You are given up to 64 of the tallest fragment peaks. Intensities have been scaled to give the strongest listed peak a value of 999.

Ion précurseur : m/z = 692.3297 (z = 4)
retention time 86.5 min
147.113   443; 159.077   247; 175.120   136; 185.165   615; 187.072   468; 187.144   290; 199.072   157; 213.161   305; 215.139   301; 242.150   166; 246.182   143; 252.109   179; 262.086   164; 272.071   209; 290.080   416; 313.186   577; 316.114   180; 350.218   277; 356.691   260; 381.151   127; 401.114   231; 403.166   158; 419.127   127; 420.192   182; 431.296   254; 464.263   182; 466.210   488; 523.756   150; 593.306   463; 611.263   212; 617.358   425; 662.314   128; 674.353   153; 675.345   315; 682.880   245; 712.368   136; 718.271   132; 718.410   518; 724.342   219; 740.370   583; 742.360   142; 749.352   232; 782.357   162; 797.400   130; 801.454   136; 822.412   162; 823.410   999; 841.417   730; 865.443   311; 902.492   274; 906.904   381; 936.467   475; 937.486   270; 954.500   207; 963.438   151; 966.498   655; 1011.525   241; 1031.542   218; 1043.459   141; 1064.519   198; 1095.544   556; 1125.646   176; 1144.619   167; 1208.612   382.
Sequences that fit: {"VIHNEFTLGEEC(+57.02)ELETM(+15.99)TGEK(+57.02)VK": 0.85, "another sequence or form": 0.15}
Modified residues: carbamidomethylation on C12, oxidation on M17 and carbamidomethylation on K21
Chemical formula: C117H188N30O43S2
Monoisotopic mass: 2765.2888 Da
Precursor error: +0.3 ppm
Protein: Fatty acid-binding protein, liver (Fabp1, P02692)
Neutral mass: 2765.290 Da
Residues the ladder does not order: V1-I2, C12-E13, G19-E20
Peak assignments: 147.113 is y1, 159.077 is internal-TG, 185.165 is a2, 187.072 is internal-GE, 187.144 is internal-TL-28, 213.161 is b2, 215.139 is internal-TL, 246.182 is y2, 252.109 is internal-HN, 262.086 is internal-EC(+57.02)-28, 272.071 is internal-EC(+57.02)-18, 290.080 is internal-EC(+57.02), 316.114 is internal-GEE, 350.218 is b3, 381.151 is internal-HNE, 403.166 is internal-C(+57.02)EL, 431.296 is y3, 464.263 is b4, 593.306 is b5, 617.358 is y5, 718.410 is y6, 740.370 is b6, 749.352 is y12^2, 823.410 is b7-18, 841.417 is b7, 865.443 is y7, 902.492 is y8-64, 906.904 is y15^2, 937.486 is b8-17, 954.500 is b8, 963.438 is y16^2, 966.498 is y8, 1011.525 is b9, 1031.542 is y9-64, 1095.544 is y9, 1144.619 is y10-64, 1208.612 is y10

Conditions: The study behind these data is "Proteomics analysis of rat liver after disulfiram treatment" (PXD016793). The sample analysed here came from Rattus norvegicus. Recorded for this sample: strain: Sprague-Dawley; material: liver; treatment: none (standard diet alone); dose: 0 mg/kg body weight; medium: standard diet; time: 12 weeks. The proteins had been digested by trypsin. Setup: Q Exactive, HCD.